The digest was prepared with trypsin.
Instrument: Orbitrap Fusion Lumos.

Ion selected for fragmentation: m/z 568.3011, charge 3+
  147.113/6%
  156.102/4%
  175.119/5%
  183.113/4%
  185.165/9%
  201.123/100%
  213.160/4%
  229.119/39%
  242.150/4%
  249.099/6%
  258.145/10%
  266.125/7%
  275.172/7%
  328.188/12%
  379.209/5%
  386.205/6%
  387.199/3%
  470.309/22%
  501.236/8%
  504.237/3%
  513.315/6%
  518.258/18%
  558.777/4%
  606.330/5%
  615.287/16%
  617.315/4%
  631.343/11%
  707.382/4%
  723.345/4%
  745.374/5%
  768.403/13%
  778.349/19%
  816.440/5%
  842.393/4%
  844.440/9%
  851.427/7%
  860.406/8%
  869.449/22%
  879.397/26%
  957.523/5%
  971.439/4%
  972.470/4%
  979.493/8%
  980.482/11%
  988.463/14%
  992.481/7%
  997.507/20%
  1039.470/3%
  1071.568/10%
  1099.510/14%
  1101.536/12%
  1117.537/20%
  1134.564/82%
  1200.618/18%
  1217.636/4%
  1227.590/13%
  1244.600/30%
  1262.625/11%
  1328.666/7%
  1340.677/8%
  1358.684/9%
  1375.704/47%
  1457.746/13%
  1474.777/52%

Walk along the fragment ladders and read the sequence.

Converting the precursor at m/z 568.3011 (3+) to neutral mass gives 1701.881 Da.

y ions read from the C-terminal end; the starting point is water plus a proton (19.018):
y1 147.113: +128.095 = K
y2 275.172: +128.059 = Q
y4 518.258: +243.086 = tentatively D + Q, or E + N, or G + W, order unknown
y5 631.343: +113.085 = L/I
y6 768.403: +137.060 = H
y7 869.449: +101.046 = T
y8 997.507: +128.058 = Q
y9 1134.564: +137.057 = H
y10 1262.625: +128.061 = Q
y11 1375.704: +113.079 = L/I
y12 1474.777: +99.073 = V
Remainder from the last y ion to MH+: 228.11 = tentatively D + L/I, or E + V, or M + P, order unknown

The b series is read from the N-terminus and starts from a proton (1.007):
b2 229.119: +228.112 = tentatively D + L/I, or E + V, or M + P, order unknown
b3 328.188: +99.069 = V

That gives (228.112 Da)VLQHQTHL(243.086 Da)QK; these steps do not settle the rest. Any L could be I.

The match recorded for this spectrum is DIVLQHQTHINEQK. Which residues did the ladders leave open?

228.112 = DI (calculated 228.111)
243.086 = NE (calculated 243.086)
Peptide mass: 1701.880 Da (calculated).

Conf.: confident
Peak annotations:
y1 147.113
y2 275.172
y4 518.258
y5 631.343
y6 768.403
y7 869.449
y8 997.507
y9 1134.564
y10 1262.625
y11 1375.704
y12 1474.777
b2 229.119
b3 328.188
y2-17 258.145
y3-18 386.205
y4-17 501.236
y8-18 979.493
y8-17 980.482
y9-17 1117.537
y9-18^2+ 558.777
y11-17 1358.684
y12-17 1457.746
b7-18 816.440
a2 201.123
IV-28 internal 185.165
IV internal 213.160
LQ internal 242.150
QH internal 266.125
LQH internal 379.209